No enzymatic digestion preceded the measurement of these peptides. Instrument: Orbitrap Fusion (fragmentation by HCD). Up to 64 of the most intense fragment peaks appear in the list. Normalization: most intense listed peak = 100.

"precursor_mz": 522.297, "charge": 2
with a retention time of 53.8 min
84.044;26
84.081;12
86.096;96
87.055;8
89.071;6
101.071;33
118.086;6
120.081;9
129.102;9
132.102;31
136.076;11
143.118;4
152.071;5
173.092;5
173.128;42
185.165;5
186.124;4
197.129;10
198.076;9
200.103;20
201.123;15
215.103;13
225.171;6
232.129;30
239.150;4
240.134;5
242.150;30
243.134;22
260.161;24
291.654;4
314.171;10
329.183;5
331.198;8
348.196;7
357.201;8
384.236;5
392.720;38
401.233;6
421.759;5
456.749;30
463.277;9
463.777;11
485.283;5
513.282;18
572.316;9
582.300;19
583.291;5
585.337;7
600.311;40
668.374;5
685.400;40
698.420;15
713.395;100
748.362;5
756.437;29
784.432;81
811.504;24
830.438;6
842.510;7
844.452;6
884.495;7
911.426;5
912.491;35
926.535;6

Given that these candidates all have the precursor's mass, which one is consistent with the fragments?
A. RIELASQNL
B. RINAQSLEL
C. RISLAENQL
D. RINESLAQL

(D)
In terms of matched b and y ions, the counts are 3 for A, 4 for B, 6 for C and 12 for D.

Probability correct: 0.99
Ion assignments: Imm-E-H2O = 84.044 | Imm-L/I = 86.096 | Imm-N = 87.055 | Imm-Q = 101.071 | y1 = 132.102 | SL-CO internal = 173.128 | AQ internal = 200.103 | SL internal = 201.123 | y2-H2O = 242.150 | y2-NH3 = 243.134 | y2 = 260.161 | b5-H2O++ = 291.654 | y3-NH3 = 314.171 | y3 = 331.198 | b6-H2O++ = 348.196 | b6++ = 357.201 | b3 = 384.236 | b7++ = 392.720 | b8++ = 456.749 | a4 = 485.283 | b4 = 513.282 | a5 = 572.316 | b5-H2O = 582.300 | b5 = 600.311 | a6 = 685.400 | b6 = 713.395 | a7 = 756.437 | b7 = 784.432 | a8 = 884.495 | b8 = 912.491